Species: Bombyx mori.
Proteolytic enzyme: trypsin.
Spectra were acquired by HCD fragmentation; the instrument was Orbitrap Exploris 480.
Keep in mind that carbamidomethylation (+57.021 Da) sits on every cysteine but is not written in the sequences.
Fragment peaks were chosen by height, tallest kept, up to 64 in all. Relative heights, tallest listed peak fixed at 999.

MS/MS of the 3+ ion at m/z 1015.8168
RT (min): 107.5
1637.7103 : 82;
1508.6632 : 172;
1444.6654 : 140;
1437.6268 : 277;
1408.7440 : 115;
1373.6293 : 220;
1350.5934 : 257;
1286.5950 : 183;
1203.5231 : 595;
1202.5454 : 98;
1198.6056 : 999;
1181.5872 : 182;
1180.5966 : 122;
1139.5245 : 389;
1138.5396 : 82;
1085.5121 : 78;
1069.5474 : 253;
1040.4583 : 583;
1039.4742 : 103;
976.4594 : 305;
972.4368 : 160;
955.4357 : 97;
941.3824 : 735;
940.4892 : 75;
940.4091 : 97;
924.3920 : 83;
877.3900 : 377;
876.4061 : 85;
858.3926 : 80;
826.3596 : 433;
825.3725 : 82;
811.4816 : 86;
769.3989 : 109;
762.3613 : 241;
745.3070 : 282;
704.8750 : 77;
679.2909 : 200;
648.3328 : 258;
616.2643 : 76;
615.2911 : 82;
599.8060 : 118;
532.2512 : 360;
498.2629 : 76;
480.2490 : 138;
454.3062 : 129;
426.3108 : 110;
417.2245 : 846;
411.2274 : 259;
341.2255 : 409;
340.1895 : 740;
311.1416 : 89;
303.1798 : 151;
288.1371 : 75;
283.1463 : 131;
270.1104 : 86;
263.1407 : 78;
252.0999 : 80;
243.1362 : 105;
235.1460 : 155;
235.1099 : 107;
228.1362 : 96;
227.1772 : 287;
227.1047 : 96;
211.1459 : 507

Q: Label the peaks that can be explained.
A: 303.1798 y_2 +QR | 417.2245 y_3 +N | 532.2512 y_4 +N[Deamidated] | 679.2909 y_5 +M[Oxidation] | 826.3596 y_6 +F | 941.3824 y_7 +D | 1040.4583 y_8 +V | 1203.5231 y_9 +Y | 1350.5934 y_10 +F | 1437.6268 y_11 +S | 1508.6632 y_12 +A | 1637.7103 y_13 +E | 227.1772 b_2 +LL | 341.2255 b_3 +N | 454.3062 b_4 +I | 811.4816 b_7 +KND | 1198.6056 b_10 +EEE | 599.8060 b_10²⁺ | 648.3328 b_11²⁺ +P | 1408.7440 b_12 +L | 704.8750 b_12²⁺ | 769.3989 b_13²⁺ +E | 615.2911 y_5-CH4SO | 762.3613 y_6-CH4SO | 877.3900 y_7-CH4SO | 976.4594 y_8-CH4SO | 1139.5245 y_9-CH4SO | 1286.5950 y_10-CH4SO | 1373.6293 y_11-CH4SO | 1444.6654 y_12-CH4SO | 1180.5966 b_10-H2O | 1181.5872 b_10-NH3 | 426.3108 a_4 | 211.1459 int(PL) | 227.1047 int(EP) | 228.1362 int(LN) | 235.1099 int(SF) | 235.1460 int(YV-CO) | 243.1362 int(LE) | 263.1407 int(YV) | 283.1463 int(FY-CO) | 311.1416 int(FY) | 340.1895 int(EPL) | 411.2274 int(PLEA) | 498.2629 int(PLEAS)

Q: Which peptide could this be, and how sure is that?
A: LLNIKNDEEEPLEASFYVDFM[Oxidation]N[Deamidated]NQR
Certainty: 90%
Not ruled out: LLNIKNDEEEPLEASFYVDFM[Oxidation]NN[Deamidated]QR, 10%
Same sequence; the site is what is uncertain.

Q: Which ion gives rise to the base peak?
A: m/z 1198.6056 corresponds to b_10, i.e. the first 10 residues (LLNIKNDEEE), charge 1+.

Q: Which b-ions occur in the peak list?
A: b2, b3, b4, b7, b10, b11, b12 and b13.